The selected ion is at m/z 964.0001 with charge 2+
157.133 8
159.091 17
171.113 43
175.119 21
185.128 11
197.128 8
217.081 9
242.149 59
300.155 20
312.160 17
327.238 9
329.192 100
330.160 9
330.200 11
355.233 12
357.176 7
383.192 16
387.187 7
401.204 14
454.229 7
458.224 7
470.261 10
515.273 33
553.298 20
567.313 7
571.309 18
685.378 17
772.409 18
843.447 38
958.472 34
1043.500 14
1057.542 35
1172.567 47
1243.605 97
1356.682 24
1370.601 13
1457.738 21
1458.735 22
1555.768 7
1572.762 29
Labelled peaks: 175.119 [y1] | 329.192 [y3] | 515.273 [y4] | 685.378 [y6] | 772.409 [y7] | 843.447 [y8] | 958.472 [y9] | 1057.542 [y10] | 1172.567 [y11] | 1243.605 [y12] | 1356.682 [y13] | 1457.738 [y14] | 1572.762 [y15] | 171.113 [b2] | 242.149 [b3] | 355.233 [b4] | 470.261 [b5] | 571.309 [b6] | 553.298 [b6-H2O] | 327.238 [a4] | 157.133 [int. AL-CO] | 185.128 [int. AL] | 217.081 [int. DT] | 300.155 [int. ALD] | 401.204 [int. ALDT] | 159.091 [imm(W)] | 1458.735 [y14 M+1]
Top hit: AVALDTIADVDASGLWPGR (confidence 0.99)
Chemical formula: C85H135N23O28
Precursor error: +0.5 ppm
Intensity explained: 86%
Bond coverage: 15 of 18
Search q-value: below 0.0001
Source protein: Peptide methionine sulfoxide reductase MsrA (msrA-2, Q5LM24)
Location: 104-122
Taxon: Ruegeria pomeroyi
Order taken from the database: A1-V2, G14-L15, P17-G18

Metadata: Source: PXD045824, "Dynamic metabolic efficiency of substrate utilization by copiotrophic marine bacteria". Species listed for the study: Alteromonas macleodii and Ruegeria pomeroyi DSS-3. Sample details: strain: DSS-3; material: cells; medium: acetate. Digestion enzyme: trypsin. Instrument of acquisition: Orbitrap Fusion.